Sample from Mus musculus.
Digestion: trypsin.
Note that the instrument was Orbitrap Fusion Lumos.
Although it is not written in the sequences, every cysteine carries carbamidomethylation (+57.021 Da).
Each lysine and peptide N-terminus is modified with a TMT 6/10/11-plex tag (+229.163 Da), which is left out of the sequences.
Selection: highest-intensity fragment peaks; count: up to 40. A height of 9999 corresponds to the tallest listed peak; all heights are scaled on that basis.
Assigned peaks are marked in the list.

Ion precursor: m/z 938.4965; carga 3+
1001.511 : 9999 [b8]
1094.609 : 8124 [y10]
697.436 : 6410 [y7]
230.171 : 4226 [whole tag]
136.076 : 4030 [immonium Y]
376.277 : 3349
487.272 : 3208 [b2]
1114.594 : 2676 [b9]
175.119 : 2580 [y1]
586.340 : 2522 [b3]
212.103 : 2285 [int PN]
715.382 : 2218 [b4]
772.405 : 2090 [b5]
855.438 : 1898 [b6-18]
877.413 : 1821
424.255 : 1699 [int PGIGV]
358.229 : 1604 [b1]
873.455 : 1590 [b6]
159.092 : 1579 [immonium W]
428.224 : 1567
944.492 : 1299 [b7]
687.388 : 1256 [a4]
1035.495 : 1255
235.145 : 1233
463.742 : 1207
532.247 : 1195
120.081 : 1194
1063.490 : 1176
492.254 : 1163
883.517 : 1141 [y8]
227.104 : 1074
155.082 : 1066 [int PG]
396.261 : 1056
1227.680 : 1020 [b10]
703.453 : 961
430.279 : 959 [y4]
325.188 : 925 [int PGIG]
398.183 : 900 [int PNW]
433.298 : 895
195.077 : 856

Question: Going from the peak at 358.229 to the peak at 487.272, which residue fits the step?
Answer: A difference of 129.043 is observed; it matches glutamate (E), residue mass 129.043.

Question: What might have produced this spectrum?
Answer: QEVEGTAGLLYVDDPNWPGIGVVR (confident, 99%)

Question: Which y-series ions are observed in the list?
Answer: y1, y4, y7, y8 and y10.

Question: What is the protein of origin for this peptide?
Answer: Pyridoxal-dependent decarboxylase domain-containing protein 1 (Pdxdc1, Q99K01), residues 501 to 524.